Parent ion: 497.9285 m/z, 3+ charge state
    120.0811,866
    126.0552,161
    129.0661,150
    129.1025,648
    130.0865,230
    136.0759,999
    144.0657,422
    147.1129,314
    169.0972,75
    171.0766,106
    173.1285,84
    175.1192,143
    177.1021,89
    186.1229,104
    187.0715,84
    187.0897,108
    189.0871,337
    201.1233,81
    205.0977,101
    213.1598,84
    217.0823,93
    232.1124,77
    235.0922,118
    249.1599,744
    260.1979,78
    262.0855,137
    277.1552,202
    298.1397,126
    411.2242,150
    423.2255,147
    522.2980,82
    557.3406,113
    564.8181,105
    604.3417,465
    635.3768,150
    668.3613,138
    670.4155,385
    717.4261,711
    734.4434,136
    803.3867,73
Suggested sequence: DTFGESGKPAELLK, probability 0.90
Modified residues: none
Precursor error: +1.3 ppm
Matched intensity: 35%
Backbone bonds with an ion: 5 of 13
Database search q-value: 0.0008
Fragment matches: {"120.08": "imm(F)", "129.10": "y1-H2O+", "130.09": "y1-NH3+", "147.11": "y1+", "189.09": "a2+", "217.08": "b2+", "260.20": "y2+", "298.14": "internal PAE", "411.22": "internal PAEL", "564.82": "y11++", "670.42": "y6+"}

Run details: The peptides come from proteins digested with trypsin. Instrument = Q Exactive; fragmentation = HCD.